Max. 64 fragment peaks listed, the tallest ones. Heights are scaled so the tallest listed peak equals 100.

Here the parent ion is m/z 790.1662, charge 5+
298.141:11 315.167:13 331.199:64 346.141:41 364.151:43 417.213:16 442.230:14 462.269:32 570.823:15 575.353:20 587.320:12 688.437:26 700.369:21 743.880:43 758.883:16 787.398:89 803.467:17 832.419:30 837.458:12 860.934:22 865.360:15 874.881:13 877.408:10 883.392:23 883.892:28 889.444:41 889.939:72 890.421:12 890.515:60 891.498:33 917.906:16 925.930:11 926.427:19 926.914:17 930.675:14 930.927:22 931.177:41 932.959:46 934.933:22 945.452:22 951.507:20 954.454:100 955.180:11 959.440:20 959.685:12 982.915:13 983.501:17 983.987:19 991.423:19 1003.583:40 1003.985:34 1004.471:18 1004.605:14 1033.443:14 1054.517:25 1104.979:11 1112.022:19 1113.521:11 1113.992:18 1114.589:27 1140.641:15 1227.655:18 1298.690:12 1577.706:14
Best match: LNSQSFLDSHSISPVDSETSGFSSGSDHLSDLLSSLR + a calcium ion in place of two protons (+37.947 Da) (site open) (prob. 0.40)
Measured neutral mass: 3945.795 Da
Labelled peaks:
ion	m/z
y15++	787.398
y17++ isotope	889.939
y18++	932.959
y14++	743.880
y17++	889.444
y9	1003.583
y4	462.269
b16++ isotope	883.892
y6	688.437
b16++	883.392
y16++	860.934
y13++	700.369
y5	575.353
b18++	991.423
b21++	1113.992
b17++	926.914
y7	803.467
b17-H2O++	917.906
y10++	570.823
y10	1140.641
b19-NH3++	1033.443
b3	315.167
b18-NH3++	982.915
b16-NH3++	874.881
b21-H2O++	1104.979
b3-NH3	298.141

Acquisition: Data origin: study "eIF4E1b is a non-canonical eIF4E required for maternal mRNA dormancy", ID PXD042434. The sample originates from Danio rerio. The proteins underwent trypsin digestion. Fragmentation: HCD.